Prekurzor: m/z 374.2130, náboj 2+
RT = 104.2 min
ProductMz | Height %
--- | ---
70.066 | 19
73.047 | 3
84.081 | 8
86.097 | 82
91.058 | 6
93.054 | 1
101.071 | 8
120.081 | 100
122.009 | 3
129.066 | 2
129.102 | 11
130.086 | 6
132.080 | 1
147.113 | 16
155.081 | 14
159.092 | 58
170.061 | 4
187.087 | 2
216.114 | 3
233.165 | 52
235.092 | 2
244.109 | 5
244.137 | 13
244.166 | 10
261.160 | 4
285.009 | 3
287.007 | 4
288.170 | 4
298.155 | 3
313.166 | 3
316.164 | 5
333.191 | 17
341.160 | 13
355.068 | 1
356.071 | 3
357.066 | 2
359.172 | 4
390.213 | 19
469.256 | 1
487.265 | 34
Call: KFGGPNK
Assignment confidence: 35%
Precursor neutral mass: 746.411 Da
Fragment assignments:
immonium P	70.066
immonium K-NH3	84.081
immonium F	120.081
y1-H2O	129.102
y1-NH3	130.086
y1	147.113
int GP	155.081
b5 2+	244.137
b3-NH3	316.164
b3	333.191
int FGGP	359.172
b4	390.213
b5-H2O	469.256
b5	487.265

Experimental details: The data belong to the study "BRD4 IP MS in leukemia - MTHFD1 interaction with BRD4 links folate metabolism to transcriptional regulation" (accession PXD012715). Material from Homo sapiens was analysed. Conditions of this sample: strain: MV4-11; material: nuclear extract of leukemia cells; treatment: anti-BRD4 pull-down; extract: BRD4 immunopurification, on-bead digest. Digestion: trypsin. Fragmentation by HCD; spectra measured on Q Exactive.